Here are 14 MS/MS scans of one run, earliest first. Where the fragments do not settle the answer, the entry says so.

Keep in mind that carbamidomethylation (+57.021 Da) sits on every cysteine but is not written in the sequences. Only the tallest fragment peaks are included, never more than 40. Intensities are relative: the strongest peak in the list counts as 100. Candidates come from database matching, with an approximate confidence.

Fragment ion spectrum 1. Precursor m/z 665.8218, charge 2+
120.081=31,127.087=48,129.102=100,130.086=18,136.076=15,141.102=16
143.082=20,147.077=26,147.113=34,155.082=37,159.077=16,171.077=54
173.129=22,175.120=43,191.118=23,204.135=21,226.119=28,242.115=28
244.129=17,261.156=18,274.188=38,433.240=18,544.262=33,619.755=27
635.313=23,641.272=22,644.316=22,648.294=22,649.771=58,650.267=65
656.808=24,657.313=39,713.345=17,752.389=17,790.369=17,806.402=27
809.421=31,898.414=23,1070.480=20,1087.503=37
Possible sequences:
- [Carbamyl]-SIPGRGDGDTAGGK, tentative, 40%
- other, tentative, 60%
Fragment ions: {"y1": 147.113, "y2": 204.135, "y3": 261.156, "y5": 433.240, "y12": 1087.503, "y12++": 544.262, "b2": 244.129, "b9": 898.414, "b11": 1070.480, "y1-H2O": 129.102, "y1-NH3": 130.086, "b2-H2O": 226.119, "p-H2O++": 656.808, "p-NH3++": 657.313}

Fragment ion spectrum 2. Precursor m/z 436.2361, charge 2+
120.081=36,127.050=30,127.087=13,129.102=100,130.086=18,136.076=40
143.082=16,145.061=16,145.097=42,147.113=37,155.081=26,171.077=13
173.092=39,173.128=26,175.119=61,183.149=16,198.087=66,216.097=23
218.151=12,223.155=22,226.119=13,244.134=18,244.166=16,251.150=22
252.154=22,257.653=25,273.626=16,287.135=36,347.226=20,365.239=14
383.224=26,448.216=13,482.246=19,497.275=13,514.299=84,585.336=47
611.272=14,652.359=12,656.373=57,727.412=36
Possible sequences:
- [Carbamyl]-TAAAPIER, good, 90%
PTMs: carbamylation on the N-terminus | Intensity explained: 40% | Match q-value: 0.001
Fragment ions: {"y1": 175.119, "y4": 514.299, "y4++": 257.653, "y5": 585.336, "y6": 656.373, "y7": 727.412, "b1": 145.061, "b2": 216.097, "b3": 287.135, "y4-NH3": 497.275, "b2-H2O": 198.087}

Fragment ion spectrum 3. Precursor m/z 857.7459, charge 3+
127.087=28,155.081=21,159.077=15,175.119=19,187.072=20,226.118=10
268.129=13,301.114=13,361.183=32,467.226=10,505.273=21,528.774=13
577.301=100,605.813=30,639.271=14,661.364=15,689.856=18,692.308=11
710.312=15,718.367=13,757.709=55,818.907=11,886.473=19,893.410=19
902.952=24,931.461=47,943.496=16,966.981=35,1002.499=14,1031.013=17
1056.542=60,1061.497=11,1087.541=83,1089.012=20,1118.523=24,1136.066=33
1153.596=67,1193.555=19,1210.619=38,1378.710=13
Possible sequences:
- QSTQTTQASQPTSAATSASASPFASR with an M+2 precursor, tentative, 40%
- other, tentative, 60%
Fragment ions: {"y1": 175.119, "y5": 577.301, "y17++": 818.907, "b10": 1061.497, "y23-NH3++": 1118.523}

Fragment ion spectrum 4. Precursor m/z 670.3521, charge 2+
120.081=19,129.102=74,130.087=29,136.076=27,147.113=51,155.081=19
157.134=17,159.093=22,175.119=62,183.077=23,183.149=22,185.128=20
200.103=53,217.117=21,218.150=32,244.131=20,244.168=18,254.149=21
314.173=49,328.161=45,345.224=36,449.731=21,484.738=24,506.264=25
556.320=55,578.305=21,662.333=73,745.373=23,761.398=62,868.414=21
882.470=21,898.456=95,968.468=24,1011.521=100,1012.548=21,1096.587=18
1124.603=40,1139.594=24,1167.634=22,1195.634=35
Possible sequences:
- AQQLHVAMDAVR with an M+1 precursor, firm, 99%
PTMs: none | Intensity explained: 37% | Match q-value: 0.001
Fragment ions: {"y1": 175.119, "y3": 345.224, "y6": 662.333, "y7": 761.398, "y8": 898.456, "y8++": 449.731, "y10": 1139.594, "b2": 200.103, "b3": 328.161, "b5": 578.305, "b2-NH3": 183.077}

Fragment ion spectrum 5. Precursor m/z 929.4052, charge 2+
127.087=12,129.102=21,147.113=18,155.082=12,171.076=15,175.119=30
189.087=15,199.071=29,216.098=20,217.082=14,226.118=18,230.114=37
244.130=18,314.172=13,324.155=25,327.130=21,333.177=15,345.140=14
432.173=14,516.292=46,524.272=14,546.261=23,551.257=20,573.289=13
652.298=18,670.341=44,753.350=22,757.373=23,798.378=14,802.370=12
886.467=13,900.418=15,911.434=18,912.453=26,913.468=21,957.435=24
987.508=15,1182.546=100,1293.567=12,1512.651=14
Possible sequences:
- DTQSDQPQGFTTSMGEK with an M+1 precursor, firm, 99%
PTMs: none | Intensity explained: 49% | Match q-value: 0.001
Fragment ions: {"y1": 147.113, "y3": 333.177, "y6": 652.298, "y7": 753.350, "y8": 900.418, "y9": 957.435, "y11": 1182.546, "b2": 217.082, "b3": 345.140, "b4": 432.173, "y1-H2O": 129.102, "y12-NH3": 1293.567, "b2-H2O": 199.071, "b3-H2O": 327.130, "a2": 189.087, "internal QS": 216.098, "internal QP": 226.118, "internal TQ": 230.114}

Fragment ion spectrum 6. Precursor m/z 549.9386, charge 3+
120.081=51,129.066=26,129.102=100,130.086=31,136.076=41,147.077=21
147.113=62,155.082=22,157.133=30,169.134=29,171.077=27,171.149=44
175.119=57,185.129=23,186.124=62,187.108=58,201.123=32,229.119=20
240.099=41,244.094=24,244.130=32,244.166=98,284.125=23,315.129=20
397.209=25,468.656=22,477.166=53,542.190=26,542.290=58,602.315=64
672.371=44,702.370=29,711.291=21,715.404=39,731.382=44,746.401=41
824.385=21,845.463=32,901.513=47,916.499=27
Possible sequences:
- EADKEGDSVLSEAPAK with an M+2 precursor, good, 90%
PTMs: none | Intensity explained: 24% | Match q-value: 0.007 | Protein: Chromatin-remodeling ATPase INO80 (INO80, A0ABP0C4Z4)
Fragment ions: {"y1": 147.113, "y6": 602.315, "y7": 715.404, "y9": 901.513, "y1-H2O": 129.102, "y1-NH3": 130.086, "y2-NH3": 201.123}

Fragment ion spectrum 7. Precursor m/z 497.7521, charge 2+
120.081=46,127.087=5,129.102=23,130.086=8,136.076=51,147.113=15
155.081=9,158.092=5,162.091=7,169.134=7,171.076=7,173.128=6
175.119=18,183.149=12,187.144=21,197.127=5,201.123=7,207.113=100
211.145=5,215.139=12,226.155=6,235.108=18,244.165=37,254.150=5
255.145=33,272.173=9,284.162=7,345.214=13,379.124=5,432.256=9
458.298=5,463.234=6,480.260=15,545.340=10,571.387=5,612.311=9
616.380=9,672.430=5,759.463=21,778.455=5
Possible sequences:
- [Carbamyl]-GDYAIVTGR, tentative, 60%
- other, tentative, 40%
Fragment ions: {"y1": 175.119, "y4": 432.256, "y5": 545.340, "y6": 616.380, "b3": 379.124, "y1-NH3": 158.092, "imm. Y": 136.076}

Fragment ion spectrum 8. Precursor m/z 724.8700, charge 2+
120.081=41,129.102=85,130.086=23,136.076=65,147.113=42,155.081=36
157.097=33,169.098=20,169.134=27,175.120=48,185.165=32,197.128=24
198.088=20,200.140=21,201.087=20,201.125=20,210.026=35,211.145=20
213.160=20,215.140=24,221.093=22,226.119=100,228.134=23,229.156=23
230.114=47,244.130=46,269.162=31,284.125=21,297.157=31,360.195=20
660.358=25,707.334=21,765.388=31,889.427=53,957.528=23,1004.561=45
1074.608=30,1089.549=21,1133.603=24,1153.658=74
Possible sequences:
- IVM[Oxidation]SIGGN[Deamidated]GIDLDK, fair, 80%
- other, speculative, 20%
Fragment ions: {"y1": 147.113, "y6": 660.358, "y9": 889.427, "y11": 1089.549, "b2": 213.160, "b3": 360.195, "y1-H2O": 129.102, "y1-NH3": 130.086, "y2-H2O": 244.130, "a2": 185.165, "internal IGG": 228.134}

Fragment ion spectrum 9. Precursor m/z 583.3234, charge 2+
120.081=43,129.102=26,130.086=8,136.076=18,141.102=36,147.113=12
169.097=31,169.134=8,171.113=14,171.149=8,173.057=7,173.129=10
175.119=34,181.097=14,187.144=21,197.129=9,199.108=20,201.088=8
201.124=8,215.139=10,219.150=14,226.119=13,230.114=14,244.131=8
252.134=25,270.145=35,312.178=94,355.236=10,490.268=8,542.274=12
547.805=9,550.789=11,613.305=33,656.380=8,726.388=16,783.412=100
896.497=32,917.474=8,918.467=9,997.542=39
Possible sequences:
- APTIGISVDHR, firm, 99%
PTMs: none | Intensity explained: 71% | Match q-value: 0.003
Fragment ions: {"y1": 175.119, "y2": 312.178, "y5": 613.305, "y6": 726.388, "y7": 783.412, "y8": 896.497, "y9": 997.542, "y10++": 547.805, "b2": 169.097, "b3": 270.145, "y9-H2O++": 490.268, "b3-H2O": 252.134, "a2": 141.102, "internal IG": 171.113, "internal IS-CO": 173.129, "internal PT-H2O": 181.097, "internal TI-CO": 187.144, "internal TI-H2O": 197.129, "internal PT": 199.108, "internal IS": 201.124, "internal TI": 215.139}

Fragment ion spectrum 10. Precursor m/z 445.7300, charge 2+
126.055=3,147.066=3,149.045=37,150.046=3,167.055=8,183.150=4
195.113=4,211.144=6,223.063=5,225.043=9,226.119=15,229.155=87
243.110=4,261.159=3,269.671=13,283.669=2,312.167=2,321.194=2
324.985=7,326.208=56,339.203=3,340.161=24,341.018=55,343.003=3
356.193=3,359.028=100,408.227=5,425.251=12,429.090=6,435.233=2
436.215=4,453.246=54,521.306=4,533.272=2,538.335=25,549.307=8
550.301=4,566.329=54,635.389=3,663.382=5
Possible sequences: not identified

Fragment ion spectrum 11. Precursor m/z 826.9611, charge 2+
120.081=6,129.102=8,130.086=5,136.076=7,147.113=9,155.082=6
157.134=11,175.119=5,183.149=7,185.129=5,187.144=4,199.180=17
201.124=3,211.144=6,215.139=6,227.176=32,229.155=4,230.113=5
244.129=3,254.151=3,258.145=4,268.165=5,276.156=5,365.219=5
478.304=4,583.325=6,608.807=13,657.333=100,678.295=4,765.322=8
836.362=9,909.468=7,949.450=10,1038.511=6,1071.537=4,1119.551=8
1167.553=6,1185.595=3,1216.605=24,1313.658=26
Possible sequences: unassigned

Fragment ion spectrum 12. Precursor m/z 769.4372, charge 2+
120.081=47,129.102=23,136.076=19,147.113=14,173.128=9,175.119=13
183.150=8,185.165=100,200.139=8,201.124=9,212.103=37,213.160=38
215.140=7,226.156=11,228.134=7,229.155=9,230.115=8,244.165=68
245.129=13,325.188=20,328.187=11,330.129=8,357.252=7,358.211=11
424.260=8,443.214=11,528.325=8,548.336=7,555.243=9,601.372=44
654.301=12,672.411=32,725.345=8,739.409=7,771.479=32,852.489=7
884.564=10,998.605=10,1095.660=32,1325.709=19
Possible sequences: none found

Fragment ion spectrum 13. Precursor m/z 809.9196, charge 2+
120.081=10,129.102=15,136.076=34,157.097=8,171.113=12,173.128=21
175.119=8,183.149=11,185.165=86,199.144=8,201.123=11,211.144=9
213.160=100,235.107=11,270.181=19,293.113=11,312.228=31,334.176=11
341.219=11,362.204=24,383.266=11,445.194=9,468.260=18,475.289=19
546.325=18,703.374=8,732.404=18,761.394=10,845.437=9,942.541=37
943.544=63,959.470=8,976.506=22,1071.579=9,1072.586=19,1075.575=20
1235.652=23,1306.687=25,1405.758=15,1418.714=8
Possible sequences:
- TVDEVVSQVE[Methyl]SSLGR, speculative, 35%
- other, fair, 65%
Fragment ions: {"y1": 175.119, "y9": 976.506, "y10": 1075.575, "y13": 1418.714, "b2": 201.123, "b4": 445.194, "a2": 173.128}

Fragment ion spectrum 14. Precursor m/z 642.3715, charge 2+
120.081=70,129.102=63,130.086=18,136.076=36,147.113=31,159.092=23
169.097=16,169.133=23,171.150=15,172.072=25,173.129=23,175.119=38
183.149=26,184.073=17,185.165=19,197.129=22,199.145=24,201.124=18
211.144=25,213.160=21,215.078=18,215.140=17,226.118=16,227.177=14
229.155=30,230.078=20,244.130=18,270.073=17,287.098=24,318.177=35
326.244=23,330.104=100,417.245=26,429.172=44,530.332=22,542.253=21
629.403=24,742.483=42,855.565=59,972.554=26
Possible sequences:
- [Carbamyl]-GNDVIIVLVGNK, good, 90%
PTMs: carbamylation on the N-terminus | Intensity explained: 47% | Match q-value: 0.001
Fragment ions: {"y1": 147.113, "y3": 318.177, "y4": 417.245, "y5": 530.332, "y6": 629.403, "y7": 742.483, "y8": 855.565, "b2": 215.078, "b3": 330.104, "b4": 429.172, "b5": 542.253, "y1-H2O": 129.102, "y1-NH3": 130.086, "y2-NH3": 244.130, "internal VII": 326.244}

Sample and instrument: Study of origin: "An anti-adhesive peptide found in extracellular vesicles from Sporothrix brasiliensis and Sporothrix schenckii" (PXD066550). Sample origin: Sporothrix sp. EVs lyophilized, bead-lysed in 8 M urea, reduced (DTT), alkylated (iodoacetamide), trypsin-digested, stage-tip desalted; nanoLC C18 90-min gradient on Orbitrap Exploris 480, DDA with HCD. The proteins were cleaved with trypsin. Fragmentation by HCD; spectra measured on Orbitrap Exploris 480.